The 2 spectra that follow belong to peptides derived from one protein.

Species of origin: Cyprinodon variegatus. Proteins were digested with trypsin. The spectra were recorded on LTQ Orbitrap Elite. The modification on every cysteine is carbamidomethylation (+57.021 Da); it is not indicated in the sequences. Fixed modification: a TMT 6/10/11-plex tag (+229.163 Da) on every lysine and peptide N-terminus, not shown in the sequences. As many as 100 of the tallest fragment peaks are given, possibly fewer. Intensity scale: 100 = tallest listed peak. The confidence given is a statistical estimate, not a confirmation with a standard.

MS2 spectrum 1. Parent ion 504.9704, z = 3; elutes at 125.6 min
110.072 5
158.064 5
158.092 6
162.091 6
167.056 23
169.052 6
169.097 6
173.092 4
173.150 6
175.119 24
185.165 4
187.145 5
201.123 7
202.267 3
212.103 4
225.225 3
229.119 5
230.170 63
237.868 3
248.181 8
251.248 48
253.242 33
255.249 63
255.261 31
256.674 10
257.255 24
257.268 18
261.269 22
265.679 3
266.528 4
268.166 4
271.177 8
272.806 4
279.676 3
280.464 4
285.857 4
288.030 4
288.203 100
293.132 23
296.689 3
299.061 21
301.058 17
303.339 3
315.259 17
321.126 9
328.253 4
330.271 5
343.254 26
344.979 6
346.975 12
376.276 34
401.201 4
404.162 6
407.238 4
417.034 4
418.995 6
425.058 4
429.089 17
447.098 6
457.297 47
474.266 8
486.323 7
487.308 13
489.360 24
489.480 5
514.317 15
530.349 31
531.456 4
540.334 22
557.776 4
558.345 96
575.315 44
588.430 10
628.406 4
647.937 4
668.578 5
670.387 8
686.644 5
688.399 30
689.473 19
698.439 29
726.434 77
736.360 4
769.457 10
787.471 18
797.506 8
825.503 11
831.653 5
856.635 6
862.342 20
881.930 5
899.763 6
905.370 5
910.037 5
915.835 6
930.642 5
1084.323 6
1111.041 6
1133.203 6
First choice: INTPAVLTADLR (prob. 99%)
Fragment ions:
| m/z | ion |
|---|---|
| 158.09 | y1-NH3 |
| 175.12 | y1 |
| 230.17 | cleaved tag |
| 268.17 | internal PAV |
| 271.18 | y2-NH3 |
| 288.20 | y2 |
| 315.26 | a1 |
| 343.25 | b1 |
| 401.20 | internal LTAD |
| 457.30 | b2 |
| 474.27 | y4 |
| 530.35 | a3 |
| 540.33 | b3-H2O |
| 558.35 | b3 |
| 575.32 | y5 |
| 670.39 | y6-H2O |
| 688.40 | y6 |
| 698.44 | a5 |
| 726.43 | b5 |
| 769.46 | y7-H2O |
| 787.47 | y7 |
| 797.51 | a6 |
| 825.50 | b6 |

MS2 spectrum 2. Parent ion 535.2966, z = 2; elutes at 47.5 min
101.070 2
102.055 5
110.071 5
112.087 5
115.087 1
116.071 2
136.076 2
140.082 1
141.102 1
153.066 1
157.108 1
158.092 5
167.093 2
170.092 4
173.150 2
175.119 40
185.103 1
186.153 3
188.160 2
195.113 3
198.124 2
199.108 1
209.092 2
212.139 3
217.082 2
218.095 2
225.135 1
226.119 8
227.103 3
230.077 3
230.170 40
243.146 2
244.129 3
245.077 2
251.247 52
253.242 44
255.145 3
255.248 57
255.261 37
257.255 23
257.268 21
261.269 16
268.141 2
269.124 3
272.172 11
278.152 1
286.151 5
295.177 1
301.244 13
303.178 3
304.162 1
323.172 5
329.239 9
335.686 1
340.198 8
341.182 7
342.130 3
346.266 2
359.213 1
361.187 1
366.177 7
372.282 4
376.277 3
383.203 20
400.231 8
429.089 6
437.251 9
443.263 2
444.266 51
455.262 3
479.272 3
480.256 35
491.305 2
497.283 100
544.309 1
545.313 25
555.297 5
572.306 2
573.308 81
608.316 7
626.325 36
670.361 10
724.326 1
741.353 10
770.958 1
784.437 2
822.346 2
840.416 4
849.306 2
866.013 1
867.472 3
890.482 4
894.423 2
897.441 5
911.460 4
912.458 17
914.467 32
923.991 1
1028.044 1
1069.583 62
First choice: VDEPPQR (prob. 99%)
Fragment ions:
| m/z | ion |
|---|---|
| 101.07 | imm Q |
| 102.06 | imm E |
| 112.09 | imm R-NH3 |
| 157.11 | y1-H2O |
| 158.09 | y1-NH3 |
| 175.12 | y1 |
| 195.11 | internal PP |
| 198.12 | internal PQ-CO |
| 199.11 | internal EP-CO |
| 209.09 | internal EP-H2O |
| 217.08 | internal DE-CO |
| 226.12 | internal PQ |
| 227.10 | internal EP |
| 230.17 | cleaved tag |
| 245.08 | internal DE |
| 286.15 | y2-NH3 |
| 301.24 | a1 |
| 303.18 | y2 |
| 323.17 | internal PPQ |
| 329.24 | b1 |
| 342.13 | internal DEP |
| 383.20 | y3-NH3 |
| 400.23 | y3 |
| 444.27 | b2 |
| 479.27 | y4-H2O |
| 480.26 | y4-NH3 |
| 497.28 | y4 |
| 545.31 | a3 |
| 555.30 | b3-H2O |
| 573.31 | b3 |
| 608.32 | y5-H2O |
| 626.33 | y5 |
| 670.36 | b4 |
| 724.33 | y6-NH3 |
| 741.35 | y6 |
| 1069.58 | precursor |

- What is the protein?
  Electron transfer flavoprotein subunit beta (A0A3Q2DAM2).

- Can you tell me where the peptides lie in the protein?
  INTPAVLTADLR (174-185), VDEPPQR (226-232).

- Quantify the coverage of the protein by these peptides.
  A total of 19 of 254 residues (7%).